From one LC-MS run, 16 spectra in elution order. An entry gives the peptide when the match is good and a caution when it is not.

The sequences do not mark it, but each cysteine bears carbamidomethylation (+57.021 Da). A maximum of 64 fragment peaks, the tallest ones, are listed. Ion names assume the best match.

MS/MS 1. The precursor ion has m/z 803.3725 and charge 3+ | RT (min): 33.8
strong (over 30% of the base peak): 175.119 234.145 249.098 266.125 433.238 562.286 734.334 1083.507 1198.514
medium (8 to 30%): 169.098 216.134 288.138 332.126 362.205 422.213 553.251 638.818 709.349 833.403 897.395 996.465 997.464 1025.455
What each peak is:
216.134 y2-H2O
234.145 y2
288.138 int. MGV
362.205 y3
433.238 y4
562.286 y5
734.334 y7
897.395 b8
Possible identities: {"YDIVM(+15.99)AGMGVKDTYIGDEAQSK selected as M+1": 0.60, "YDIVMAGM(+15.99)GVKDTYIGDEAQSK selected as M+1": 0.25}
Positional isomers that this scan does not fully resolve.

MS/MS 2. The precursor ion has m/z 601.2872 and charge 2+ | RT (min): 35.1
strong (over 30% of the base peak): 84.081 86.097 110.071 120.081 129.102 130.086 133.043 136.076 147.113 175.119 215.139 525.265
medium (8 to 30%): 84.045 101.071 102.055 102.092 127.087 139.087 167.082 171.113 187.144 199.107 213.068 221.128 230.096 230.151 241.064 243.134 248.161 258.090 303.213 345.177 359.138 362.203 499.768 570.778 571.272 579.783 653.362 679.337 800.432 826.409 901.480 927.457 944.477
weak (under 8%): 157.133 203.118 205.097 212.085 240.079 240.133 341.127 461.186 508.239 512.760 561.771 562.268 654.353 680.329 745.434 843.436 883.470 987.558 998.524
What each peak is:
84.081 imm. K-NH3
120.081 imm. F
129.102 y1-H2O
130.086 y1-NH3
133.043 imm. C(cam)
136.076 imm. Y
147.113 y1
230.151 y2-H2O
248.161 y2
345.177 y3-NH3
362.203 y3
499.768 y8++
508.239 y4-NH3
525.265 y4
653.362 y5
800.432 y6
883.470 y7-H2O
901.480 y7
998.524 y8
Possible identities: {"(+43.01)-CPTFKYNTK": 0.35, "CPTFK(+43.01)YNTK": 0.25, "none of these": 0.40}
Positional isomers that this scan does not fully resolve.

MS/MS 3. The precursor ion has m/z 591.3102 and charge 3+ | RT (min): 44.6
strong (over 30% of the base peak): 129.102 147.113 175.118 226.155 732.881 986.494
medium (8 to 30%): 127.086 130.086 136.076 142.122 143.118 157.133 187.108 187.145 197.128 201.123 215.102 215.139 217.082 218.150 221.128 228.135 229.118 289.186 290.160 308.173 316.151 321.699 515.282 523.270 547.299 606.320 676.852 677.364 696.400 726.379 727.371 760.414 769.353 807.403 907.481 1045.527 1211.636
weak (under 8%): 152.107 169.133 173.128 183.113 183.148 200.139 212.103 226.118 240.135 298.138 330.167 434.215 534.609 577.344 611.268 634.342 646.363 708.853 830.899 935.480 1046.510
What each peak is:
129.102 y1-H2O
130.086 y1-NH3
136.076 imm. Y
147.113 y1
187.145 a2
197.128 b2-H2O
200.139 y2-H2O
201.123 y2-NH3
215.139 b2
218.150 y2
289.186 y3
298.138 int. PEA
316.151 int. TDV
330.167 b3
515.282 y5
523.270 b9++
606.320 y11++
726.379 y7
986.494 y9
1045.527 b9
1211.636 y11
Possible identities: {"LTDVMPKPYPNPEAAK selected as M+1": 0.99}
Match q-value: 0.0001

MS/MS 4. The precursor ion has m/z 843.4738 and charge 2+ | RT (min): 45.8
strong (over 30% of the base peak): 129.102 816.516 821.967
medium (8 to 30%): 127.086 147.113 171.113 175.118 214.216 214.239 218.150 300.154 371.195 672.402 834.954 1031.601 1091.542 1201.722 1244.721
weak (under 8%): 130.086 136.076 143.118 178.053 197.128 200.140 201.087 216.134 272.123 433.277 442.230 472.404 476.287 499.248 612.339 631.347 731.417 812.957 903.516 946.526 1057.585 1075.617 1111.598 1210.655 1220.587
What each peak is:
129.102 y1-H2O
130.086 y1-NH3
143.118 a2
147.113 y1
171.113 b2
200.140 y2-H2O
218.150 y2
272.123 int. AEA
300.154 b3
371.195 b4
442.230 b5
476.287 y4
499.248 b6
612.339 b7
834.954 p-NH3++
946.526 y8
1057.585 y9-NH3
1111.598 b11
1210.655 b12
1244.721 y11
Possible identities: {"VAEAAGIKEELVSK(+43.01)AK": 0.65, "VAEAAGIK(+43.01)EELVSKAK": 0.15, "none of these": 0.20}
Positional isomers that this scan does not fully resolve.

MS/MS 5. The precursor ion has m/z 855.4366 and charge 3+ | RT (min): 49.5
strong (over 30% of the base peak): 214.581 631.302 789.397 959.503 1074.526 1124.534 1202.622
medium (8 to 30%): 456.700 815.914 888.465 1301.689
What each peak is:
456.700 b8++
631.302 b11++
789.397 y7
888.465 y8
959.503 y9
1074.526 y10
1124.534 b10
1202.622 y11
1301.689 y12
Possible identities: {"DRHPGSFDIVHVKDAVGHTFATR selected as M+2": 0.90}
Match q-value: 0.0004

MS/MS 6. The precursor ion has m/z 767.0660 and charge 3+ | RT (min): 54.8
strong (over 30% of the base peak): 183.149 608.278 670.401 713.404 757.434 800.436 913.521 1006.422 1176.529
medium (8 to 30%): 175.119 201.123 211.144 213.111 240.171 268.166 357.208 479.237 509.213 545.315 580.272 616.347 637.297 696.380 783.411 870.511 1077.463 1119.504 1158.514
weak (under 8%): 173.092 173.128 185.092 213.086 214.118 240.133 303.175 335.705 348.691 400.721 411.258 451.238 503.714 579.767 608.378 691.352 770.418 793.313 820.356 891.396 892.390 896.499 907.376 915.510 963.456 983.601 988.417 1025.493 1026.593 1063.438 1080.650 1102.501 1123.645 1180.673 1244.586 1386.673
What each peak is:
173.128 int. IS-CO
175.119 y1
183.149 int. PL-CO
185.092 int. SP
201.123 int. IS
211.144 int. PL
213.086 int. PD
214.118 b2
240.133 int. PAA
268.166 int. LGP
303.175 y2
348.691 y6-NH3++
357.208 y6++
400.721 y7++
411.258 int. PLIS
451.238 a5
479.237 b5
503.714 b10++
545.315 y4
579.767 b12-H2O++
608.278 b6
616.347 y5
637.297 b13++
696.380 y6-NH3
713.404 y6
783.411 y7-NH3
800.436 y7
820.356 b8
891.396 b9
896.499 y8-NH3
913.521 y8
988.417 b10-H2O
1006.422 b10
1026.593 y9
1119.504 b11
1123.645 y10
1158.514 b12-H2O
1176.529 b12
1180.673 y11
1386.673 b14
Possible identities: {"VNAGHEPDADLGPLISPAAK(+43.01)QR": 0.90}
Mass error: +2.0 ppm; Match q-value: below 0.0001

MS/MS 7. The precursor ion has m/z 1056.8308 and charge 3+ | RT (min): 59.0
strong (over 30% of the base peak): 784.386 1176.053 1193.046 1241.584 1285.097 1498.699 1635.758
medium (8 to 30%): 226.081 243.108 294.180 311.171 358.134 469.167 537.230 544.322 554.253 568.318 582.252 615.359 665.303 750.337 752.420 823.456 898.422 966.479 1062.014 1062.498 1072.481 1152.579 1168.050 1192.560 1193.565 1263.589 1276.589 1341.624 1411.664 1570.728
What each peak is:
294.180 y2
665.303 b11++
750.337 b13++
784.386 y6
898.422 y7
1062.498 b19++
1072.481 b9
1193.046 b21++
1241.584 b22++
1570.728 b14
Possible identities: {"RCNINEGVEQEAVAHQ(+0.98)STVFNPYTEFK": 0.50, "RCNINEGVEQEAVAHQSTVFNPYTEFK selected as M+1": 0.20, "RCNINEGVEQEAVAHQSTVFN(+0.98)PYTEFK": 0.15, "none of these": 0.15}

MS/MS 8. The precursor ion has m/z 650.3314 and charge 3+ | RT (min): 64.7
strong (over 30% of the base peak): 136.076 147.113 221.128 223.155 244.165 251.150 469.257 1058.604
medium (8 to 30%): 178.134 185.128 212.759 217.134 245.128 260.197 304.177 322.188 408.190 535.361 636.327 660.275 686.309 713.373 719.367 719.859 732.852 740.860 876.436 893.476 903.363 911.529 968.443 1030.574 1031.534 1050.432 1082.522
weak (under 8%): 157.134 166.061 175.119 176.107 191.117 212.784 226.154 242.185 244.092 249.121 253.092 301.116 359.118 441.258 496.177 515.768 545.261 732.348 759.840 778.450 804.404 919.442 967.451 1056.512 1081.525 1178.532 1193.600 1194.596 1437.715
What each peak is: -
Possible identities: not identified

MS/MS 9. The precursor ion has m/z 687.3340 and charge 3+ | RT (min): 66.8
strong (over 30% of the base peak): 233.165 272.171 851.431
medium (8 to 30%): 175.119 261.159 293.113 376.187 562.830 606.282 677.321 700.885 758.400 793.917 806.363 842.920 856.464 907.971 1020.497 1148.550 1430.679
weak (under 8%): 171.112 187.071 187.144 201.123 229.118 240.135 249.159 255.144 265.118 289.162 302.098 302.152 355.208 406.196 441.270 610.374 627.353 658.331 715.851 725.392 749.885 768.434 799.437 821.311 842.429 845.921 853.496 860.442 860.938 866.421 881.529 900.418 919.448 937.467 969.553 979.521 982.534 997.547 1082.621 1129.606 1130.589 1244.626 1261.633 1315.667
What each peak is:
175.119 y1
187.071 int. DA
201.123 int. IS
229.118 int. LD
233.165 a2
255.144 y2-NH3
261.159 b2
272.171 y2
302.098 int. DAD
355.208 y3-H3PO4
376.187 b3
441.270 y8-H3PO4++
562.830 y10-H3PO4++
627.353 y11-H3PO4++
700.885 y12-H3PO4++
758.400 y13-H3PO4++
793.917 y14-H3PO4++
845.921 b15-H3PO4++
851.431 y15-H3PO4++
866.421 y7
881.529 y8-H3PO4
900.418 y15++
907.971 y16-H3PO4++
Possible identities: {"FLDADFEKDISGRIT(+79.97)PR": 0.95}
Mass error: +1.3 ppm; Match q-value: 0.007

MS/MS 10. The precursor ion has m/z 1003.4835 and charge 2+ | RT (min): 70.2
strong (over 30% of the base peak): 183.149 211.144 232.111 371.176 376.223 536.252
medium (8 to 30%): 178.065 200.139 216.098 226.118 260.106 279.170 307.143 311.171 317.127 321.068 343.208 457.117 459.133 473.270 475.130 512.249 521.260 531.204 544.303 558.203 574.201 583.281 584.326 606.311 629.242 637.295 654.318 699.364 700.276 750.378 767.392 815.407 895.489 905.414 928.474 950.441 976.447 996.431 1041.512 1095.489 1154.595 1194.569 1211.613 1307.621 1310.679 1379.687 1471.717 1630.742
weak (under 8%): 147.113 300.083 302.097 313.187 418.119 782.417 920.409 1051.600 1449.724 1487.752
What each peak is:
232.111 a2
260.106 b2
279.170 y2
311.171 int. PVN
313.187 int. AALG
317.127 int. GVC
371.176 b3-NH3
376.223 y3
418.119 int. CCP
512.249 b10-H2O++
521.260 b10++
531.204 int. CCPL
536.252 y4
583.281 int. PVNNSA
584.326 b5
606.311 b12++
1041.512 b10
1154.595 b11
1194.569 y11
1211.613 b12
1310.679 b13
1630.742 b15
Possible identities: {"CVKPVNNSAALGVCCPLF": 0.99}
Mass error: -2.9 ppm; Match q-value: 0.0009; Cleavage: one end was not made by the enzyme

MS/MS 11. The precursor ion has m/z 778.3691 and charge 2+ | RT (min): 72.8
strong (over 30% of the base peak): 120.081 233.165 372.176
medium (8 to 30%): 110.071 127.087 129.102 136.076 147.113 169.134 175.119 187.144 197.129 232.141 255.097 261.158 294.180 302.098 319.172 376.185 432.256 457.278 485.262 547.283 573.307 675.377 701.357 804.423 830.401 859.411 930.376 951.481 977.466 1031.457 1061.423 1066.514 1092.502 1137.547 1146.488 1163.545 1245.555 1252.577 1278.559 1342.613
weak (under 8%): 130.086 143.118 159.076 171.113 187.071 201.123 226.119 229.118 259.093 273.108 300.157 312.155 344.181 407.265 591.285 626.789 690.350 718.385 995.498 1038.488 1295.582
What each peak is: -
Possible identities: no peptide assigned

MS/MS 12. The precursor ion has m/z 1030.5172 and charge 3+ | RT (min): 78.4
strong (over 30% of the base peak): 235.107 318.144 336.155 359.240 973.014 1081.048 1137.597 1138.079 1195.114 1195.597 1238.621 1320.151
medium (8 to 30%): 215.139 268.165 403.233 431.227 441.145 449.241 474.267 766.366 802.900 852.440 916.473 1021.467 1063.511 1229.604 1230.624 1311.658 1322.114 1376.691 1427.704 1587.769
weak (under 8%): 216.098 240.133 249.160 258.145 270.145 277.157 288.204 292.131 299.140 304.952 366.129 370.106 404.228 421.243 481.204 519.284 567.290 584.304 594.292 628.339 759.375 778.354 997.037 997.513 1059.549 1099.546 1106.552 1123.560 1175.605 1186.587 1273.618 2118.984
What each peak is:
215.139 int. TL
235.107 b2
249.160 int. LY-CO
277.157 int. LY
288.204 y2
318.144 b3-H2O
336.155 b3
359.240 y3
366.129 int. YSD
421.243 a4
431.227 b4-H2O
449.241 b4
474.267 y4
594.292 b5-H2O
759.375 y13++
766.366 y6
802.900 y14++
852.440 y15++
916.473 y16++
973.014 y17++
1063.511 y9
1081.048 y19++
1137.597 y20++
1186.587 y21-NH3++
1195.114 y21++
1229.604 y22-H2O++
1238.621 y22++
1273.618 y11-NH3
1311.658 y23-NH3++
1320.151 y23++
1376.691 y24++
1587.769 y14-NH3
Possible identities: {"YATLYSDITDLQVSNIARPAEYEDAIR selected as M+2": 0.99}
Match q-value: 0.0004

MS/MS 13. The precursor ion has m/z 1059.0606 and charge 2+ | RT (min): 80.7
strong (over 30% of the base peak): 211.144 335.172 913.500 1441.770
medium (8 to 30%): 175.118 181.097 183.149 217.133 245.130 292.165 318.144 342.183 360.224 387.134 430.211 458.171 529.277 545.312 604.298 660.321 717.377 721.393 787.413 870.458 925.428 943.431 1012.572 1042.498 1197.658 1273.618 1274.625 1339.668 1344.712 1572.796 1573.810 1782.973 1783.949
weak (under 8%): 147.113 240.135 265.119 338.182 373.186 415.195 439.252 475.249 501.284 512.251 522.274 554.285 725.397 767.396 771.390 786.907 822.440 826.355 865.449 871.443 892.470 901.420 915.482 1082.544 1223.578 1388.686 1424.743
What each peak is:
147.113 y1
183.149 int. PL-CO
211.144 int. PL
245.130 int. LM
318.144 b2-NH3
335.172 b2
342.183 int. PLM
360.224 y4
415.195 b3-NH3
430.211 int. PFGQ
475.249 y5
529.277 int. PFGQV
545.312 b4
554.285 int. PVIED
604.298 y6
717.377 y7
721.393 y14++
786.907 y15++
787.413 y15++ isotope
870.458 b15-H2O++
913.500 y9
1012.572 y10
1197.658 y12
1344.712 y13
1424.743 y14-NH3
1441.770 y14
1572.796 y15
1573.810 y15 isotope
1782.973 y17
Possible identities: {"YK(+43.01)PLMPFGQVPVIEDGGVK": 0.90}
Mass error: +1.9 ppm

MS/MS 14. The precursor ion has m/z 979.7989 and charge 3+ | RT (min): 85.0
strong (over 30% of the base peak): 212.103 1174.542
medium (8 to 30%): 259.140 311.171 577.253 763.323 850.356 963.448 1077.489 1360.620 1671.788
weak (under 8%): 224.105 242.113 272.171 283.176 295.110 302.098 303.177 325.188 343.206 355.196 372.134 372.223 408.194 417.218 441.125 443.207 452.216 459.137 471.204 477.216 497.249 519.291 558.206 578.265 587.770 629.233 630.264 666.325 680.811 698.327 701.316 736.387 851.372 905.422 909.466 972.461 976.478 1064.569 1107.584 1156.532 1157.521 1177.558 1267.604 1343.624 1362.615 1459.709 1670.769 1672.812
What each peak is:
212.103 int. PN
242.113 b2-NH3
259.140 b2
295.110 int. FM(+15.99)
303.177 y2
311.171 int. PNV
325.188 int. PNL
355.196 b3-NH3
372.134 int. CPN
372.223 b3
408.194 int. IFM(+15.99)
417.218 y3
471.204 int. CPNV
497.249 int. PNVW
519.291 b4
577.253 y4
587.770 y9++
666.325 b5
680.811 y10++
763.323 y5
850.356 y6
963.448 y7
972.461 y15++
976.478 b8-H2O
1077.489 y8
1107.584 b9
1156.532 y9-H2O
1157.521 y9-NH3
1174.542 y9
1267.604 b10
1360.620 y10
1459.709 y11
1670.769 y13
Possible identities: {"SK(+43.01)IFM(+15.99)ITNLCPNVWPNLSWCNQR": 0.85, "none of these": 0.15}
Mass error: -4.6 ppm

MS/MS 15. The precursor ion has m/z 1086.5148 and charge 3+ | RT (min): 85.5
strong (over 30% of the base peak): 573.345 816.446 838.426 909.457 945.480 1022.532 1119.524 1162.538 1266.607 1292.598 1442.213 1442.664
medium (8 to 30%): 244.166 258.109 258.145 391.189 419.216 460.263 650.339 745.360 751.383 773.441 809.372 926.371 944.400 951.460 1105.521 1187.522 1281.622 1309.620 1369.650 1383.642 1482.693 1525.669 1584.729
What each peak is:
460.263 y3
573.345 y4
816.446 y6
944.400 b9-H2O
945.480 y7
1105.521 y8
1162.538 y9
1292.598 y10-NH3
1309.620 y10
1525.669 y12
Possible identities: {"LAFPAMSEDELAKDLTTDFGCEGWLNK(+43.01)R": 0.40, "none of these": 0.60}

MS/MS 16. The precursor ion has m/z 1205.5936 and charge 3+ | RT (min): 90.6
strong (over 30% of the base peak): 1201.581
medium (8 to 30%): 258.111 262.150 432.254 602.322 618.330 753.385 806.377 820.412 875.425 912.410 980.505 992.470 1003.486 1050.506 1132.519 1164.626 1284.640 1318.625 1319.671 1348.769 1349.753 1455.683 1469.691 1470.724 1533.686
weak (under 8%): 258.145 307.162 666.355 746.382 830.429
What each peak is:
258.111 int. QE
258.145 int. AVS
262.150 y2
432.254 y4
618.330 y6
746.382 y7
875.425 y8
912.410 b10
1003.486 y9
1201.581 y11
1455.683 b15
1533.686 y14
Possible identities: {"GNGGTGEEPLPEGLFWLLLTGQM(+15.99)PTQEQADAVSR": 0.85, "none of these": 0.15}
Mass error: +6.4 ppm; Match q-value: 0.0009

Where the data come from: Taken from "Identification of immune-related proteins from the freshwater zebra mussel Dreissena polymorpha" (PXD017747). Source organism: Dreissena polymorpha. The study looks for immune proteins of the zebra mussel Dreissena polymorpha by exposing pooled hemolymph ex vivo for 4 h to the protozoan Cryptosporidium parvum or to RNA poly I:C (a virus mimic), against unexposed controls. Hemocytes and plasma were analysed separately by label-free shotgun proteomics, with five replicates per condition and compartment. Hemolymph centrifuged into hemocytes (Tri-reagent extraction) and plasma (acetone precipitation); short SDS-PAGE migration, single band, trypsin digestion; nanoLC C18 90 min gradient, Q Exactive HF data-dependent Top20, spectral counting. enzyme=trypsin. The peptides were measured on Q Exactive HF.